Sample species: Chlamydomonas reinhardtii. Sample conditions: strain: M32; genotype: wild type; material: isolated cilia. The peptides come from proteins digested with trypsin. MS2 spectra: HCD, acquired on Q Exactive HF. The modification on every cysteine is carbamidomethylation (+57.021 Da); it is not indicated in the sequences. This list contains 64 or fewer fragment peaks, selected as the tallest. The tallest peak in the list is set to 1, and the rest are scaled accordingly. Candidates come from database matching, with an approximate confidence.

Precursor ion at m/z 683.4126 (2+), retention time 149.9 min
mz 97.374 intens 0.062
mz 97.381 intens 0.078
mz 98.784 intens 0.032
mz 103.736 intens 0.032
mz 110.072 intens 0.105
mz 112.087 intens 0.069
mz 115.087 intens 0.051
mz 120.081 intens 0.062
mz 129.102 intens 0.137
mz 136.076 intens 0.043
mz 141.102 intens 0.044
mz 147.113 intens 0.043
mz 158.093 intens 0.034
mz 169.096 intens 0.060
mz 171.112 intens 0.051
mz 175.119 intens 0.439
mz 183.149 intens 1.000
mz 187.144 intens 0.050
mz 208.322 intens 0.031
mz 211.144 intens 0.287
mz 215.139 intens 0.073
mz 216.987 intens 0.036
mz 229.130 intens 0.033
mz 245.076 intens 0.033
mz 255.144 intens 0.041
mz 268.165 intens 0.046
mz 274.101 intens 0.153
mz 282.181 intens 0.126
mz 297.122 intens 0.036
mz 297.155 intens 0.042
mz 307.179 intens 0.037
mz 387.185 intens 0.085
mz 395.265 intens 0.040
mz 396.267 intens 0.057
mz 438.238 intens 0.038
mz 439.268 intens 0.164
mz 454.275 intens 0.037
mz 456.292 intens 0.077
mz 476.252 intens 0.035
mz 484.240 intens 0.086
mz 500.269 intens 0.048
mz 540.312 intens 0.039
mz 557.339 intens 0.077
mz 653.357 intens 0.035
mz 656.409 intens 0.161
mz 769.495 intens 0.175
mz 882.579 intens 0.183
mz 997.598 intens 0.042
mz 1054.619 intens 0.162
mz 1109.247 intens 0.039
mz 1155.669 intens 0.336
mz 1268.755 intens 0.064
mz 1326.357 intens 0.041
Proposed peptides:
1) PITGDLLVTPLAR | 99%
Formula: C62H108N16O18
Precursor mass error: +5.8 ppm
Intensity explained: 73%
Backbone bonds with an ion: 10 of 12
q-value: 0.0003
Protein match: Uncharacterized protein (CHLRE_17g732150v5, A8JFD9)
Protein positions: 106-118
Neutral mass: 1364.811 Da
Order not shown by the fragments: P10-A12
Identified fragments: 112.087 Imm-R-NH3; 158.093 y1-NH3; 175.119 y1; 183.149 a2; 187.144 IT-CO internal; 211.144 b2; 215.139 IT internal; 229.130 y2-NH3; 274.101 TGD internal; 282.181 PLA internal; 387.185 ITGD internal; 439.268 y4-NH3; 456.292 y4; 484.240 b5; 540.312 y5-NH3; 557.339 y5; 656.409 y6; 769.495 y7; 882.579 y8; 997.598 y9; 1054.619 y10; 1155.669 y11; 1268.755 y12